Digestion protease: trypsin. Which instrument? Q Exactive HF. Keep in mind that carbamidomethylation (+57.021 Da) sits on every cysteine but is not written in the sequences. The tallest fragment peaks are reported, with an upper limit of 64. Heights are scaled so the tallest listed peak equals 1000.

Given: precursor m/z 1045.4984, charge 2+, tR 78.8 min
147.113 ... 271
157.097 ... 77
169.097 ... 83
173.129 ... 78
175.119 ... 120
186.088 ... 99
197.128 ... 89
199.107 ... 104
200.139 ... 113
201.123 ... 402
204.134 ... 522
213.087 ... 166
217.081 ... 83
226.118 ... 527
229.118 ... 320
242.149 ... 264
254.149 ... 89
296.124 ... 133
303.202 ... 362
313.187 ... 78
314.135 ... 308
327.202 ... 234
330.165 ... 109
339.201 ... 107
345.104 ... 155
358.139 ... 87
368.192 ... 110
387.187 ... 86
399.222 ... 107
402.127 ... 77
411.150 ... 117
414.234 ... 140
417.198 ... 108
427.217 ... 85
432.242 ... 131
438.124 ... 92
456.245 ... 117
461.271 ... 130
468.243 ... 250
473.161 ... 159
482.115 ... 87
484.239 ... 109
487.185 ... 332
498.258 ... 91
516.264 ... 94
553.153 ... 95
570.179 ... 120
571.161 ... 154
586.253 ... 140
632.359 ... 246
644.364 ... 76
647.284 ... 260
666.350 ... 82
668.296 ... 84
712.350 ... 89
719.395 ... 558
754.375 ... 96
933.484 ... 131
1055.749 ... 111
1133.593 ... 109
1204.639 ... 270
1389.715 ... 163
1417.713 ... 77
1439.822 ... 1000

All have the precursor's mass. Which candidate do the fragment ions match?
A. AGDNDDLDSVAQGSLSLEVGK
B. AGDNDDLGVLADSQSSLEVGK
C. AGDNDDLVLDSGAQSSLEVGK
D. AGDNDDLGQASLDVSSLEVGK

AGDNDDLGQASLDVSSLEVGK (D). b and y ions matched: 8 for A, 9 for B, 9 for C and 12 for D.

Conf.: 0.99
Peak identities:
y7	719.395
y2	204.134
y3	303.202
y1	147.113
y12	1204.639
y6	632.359
y14	1389.715
b5	473.161
int. DND	345.104
b6-17	571.161
y4-18	414.234
y4	432.242
y9	933.484
b6-18	570.179
y11	1133.593
int. SLE	330.165
int. SSLE	417.198
int. LEVG	399.222
b4	358.139
int. ASLD	387.187
int. GDND	402.127